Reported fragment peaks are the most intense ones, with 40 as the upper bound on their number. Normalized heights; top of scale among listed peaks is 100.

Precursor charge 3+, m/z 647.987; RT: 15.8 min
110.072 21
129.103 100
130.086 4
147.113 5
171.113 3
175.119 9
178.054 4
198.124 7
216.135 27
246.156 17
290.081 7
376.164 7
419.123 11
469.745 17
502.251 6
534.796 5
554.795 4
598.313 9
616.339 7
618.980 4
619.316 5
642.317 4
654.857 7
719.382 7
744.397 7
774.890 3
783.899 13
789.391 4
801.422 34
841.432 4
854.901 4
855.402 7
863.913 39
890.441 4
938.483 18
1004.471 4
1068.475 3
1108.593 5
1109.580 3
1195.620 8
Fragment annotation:
863.913  y15(2+)
801.422  y7
216.135  b2
110.072  H immonium
938.483  y8
246.156  y2
469.745  y8(2+)
783.899  y14(2+)
419.123  internal-C[+57.0215]EE
598.313  y11(2+)
175.119  y1
1195.620  y11
654.857  y12(2+)
744.397  y6
376.164  b3
855.402  y15-17(2+)
616.339  y5
719.382  y13(2+)
290.081  internal-C[+57.0215]E
198.124  b2-18
1108.593  y10
619.316  y16(3+)+i
1004.471  b9
554.795  y10(2+)
642.317  p-17(3+)
618.980  y16(3+)
854.901  y15-18(2+)
171.113  internal-GL
774.890  y14-18(2+)
Candidate: SKC[+57.0215]EELSGLHGQLQEAR
Probability correct: 99%
Calculated monoisotopic mass: 1940.9374 Da
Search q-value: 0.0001
Source protein: Ribosome-binding protein 1 (RRBP1, Q9P2E9)
Residues: 931-947
Species: Homo sapiens

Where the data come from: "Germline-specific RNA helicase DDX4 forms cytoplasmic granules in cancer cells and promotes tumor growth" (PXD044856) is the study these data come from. Sample from Homo sapiens. The proteins underwent trypsin digestion. The fragmentation method was HCD, and the measurements were made on LTQ Orbitrap Elite.